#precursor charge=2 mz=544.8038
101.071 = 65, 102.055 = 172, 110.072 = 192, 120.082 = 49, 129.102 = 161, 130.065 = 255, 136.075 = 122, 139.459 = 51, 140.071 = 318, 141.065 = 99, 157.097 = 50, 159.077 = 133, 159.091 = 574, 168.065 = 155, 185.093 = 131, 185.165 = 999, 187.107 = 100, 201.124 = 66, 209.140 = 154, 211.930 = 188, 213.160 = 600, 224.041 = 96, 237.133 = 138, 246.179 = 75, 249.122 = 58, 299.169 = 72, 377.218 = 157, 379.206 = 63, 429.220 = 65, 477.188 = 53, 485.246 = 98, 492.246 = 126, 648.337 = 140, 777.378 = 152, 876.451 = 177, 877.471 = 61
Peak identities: {"imm E": 102.055, "y_1-H2O": 129.102, "a_2": 185.165, "b_2": 213.160, "y_2": 246.179, "y_3": 377.218, "y_4": 492.246, "y_6": 648.337, "y_7": 777.378, "y_8": 876.451}
Call: VLVEGVN[Deamidated]MVK
Certainty: confident, 98%
Molecular formula: C48H85N11O15S
Theoretical neutral mass: 1087.5947 Da
Precursor mass error: -1.5 ppm
Share of listed intensity explained: 45%
Cleavages seen: 6 of 9
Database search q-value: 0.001
Protein: Large ribosomal subunit protein uL24 (rplX, P0CI78)
Protein positions: 33-42
Organism: Bacillus subtilis
Residues the ladder does not order: V1-L2, G5-V6, V9-K10

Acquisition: Taxon: Bacillus subtilis subsp. subtilis str. 168. The sample: strain: 168. The proteins underwent trypsin digestion. Spectra were acquired on Q Exactive.